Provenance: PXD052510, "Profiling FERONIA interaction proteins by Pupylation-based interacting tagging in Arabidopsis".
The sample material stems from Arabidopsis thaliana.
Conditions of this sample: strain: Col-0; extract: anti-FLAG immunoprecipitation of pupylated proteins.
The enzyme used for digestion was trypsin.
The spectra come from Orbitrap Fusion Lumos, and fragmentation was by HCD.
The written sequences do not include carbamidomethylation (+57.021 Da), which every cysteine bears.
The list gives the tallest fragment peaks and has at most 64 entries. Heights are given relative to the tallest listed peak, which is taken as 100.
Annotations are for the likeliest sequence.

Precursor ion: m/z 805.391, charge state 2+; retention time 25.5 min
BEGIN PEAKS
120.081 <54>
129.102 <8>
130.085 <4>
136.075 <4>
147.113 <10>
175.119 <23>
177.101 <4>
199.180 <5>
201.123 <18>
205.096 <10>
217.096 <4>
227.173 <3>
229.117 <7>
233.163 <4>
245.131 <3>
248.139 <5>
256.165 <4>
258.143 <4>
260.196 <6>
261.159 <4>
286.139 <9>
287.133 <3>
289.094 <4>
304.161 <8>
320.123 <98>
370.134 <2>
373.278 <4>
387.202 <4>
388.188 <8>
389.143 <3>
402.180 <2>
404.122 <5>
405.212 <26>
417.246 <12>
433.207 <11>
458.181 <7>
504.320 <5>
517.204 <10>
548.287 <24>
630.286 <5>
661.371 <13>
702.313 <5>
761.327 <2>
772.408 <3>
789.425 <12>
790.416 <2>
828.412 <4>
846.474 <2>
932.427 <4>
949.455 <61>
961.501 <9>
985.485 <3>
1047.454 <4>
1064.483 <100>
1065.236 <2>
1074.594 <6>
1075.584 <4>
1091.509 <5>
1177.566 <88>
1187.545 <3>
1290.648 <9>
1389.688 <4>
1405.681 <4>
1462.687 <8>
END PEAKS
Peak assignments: 120.081 = imm F, 175.119 = y1+, 177.101 = a2+, 199.180 = IL-CO internal, 201.123 = DI-CO internal, 205.096 = b2+, 227.173 = IL internal, 229.117 = DI internal, 245.131 = IM internal, 286.139 = GDI internal, 287.133 = y2-NH3+, 289.094 = CQ internal, 304.161 = y2+, 320.123 = b3+, 402.180 = CQI internal, 404.122 = DCQ internal, 405.212 = a4+, 417.246 = y3+, 433.207 = b4+, 517.204 = LDCQ internal, 548.287 = y4+, 661.371 = y5+, 789.425 = y6+, 932.427 = y7-NH3+, 949.455 = y7+, 1047.454 = y8-NH3+, 1064.483 = y8+, 1177.566 = y9+, 1290.648 = y10+, 1405.681 = y11+, 1462.687 = y12+
Peptide matches:
  FGDILDCQIMLER 99%
Molecular formula: C69H112N18O22S2
Calculated monoisotopic mass: 1608.7640 Da
Explained intensity: 81%
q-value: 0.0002
Measured neutral mass: 1608.767 Da
Order taken from the database: none